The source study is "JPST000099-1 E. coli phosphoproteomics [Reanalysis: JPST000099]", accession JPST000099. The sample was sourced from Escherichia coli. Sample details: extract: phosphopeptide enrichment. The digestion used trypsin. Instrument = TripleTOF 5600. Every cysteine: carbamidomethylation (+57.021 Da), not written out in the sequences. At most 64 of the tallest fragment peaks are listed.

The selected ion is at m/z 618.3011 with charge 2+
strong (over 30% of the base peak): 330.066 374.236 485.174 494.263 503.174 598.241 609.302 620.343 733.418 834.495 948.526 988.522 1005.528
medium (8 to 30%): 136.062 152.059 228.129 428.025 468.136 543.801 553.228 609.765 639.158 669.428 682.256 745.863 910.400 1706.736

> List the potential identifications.
DDGNTIM(+15.99)VVQK [very strong]

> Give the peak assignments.
620.343,y5
733.418,y6
609.302,p-H2O++
1005.528,y9
598.241,b6-H2O
374.236,y3
494.263,y9-H2O++
503.174,b5
948.526,y8
988.522,y9-NH3
669.428,y6-CH4SO

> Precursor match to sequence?
The calculated m/z is 618.3005, so the error is +1.0 ppm.

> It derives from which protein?
Outer membrane lipoprotein SlyB (slyB, P0A906), residues 119 to 129.

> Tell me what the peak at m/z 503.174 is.
Ion b5 is the peak at m/z 503.174: the first 5 residues (DDGNT), charge 1+.

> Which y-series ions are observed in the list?
y3, y5, y6, y8 and y9.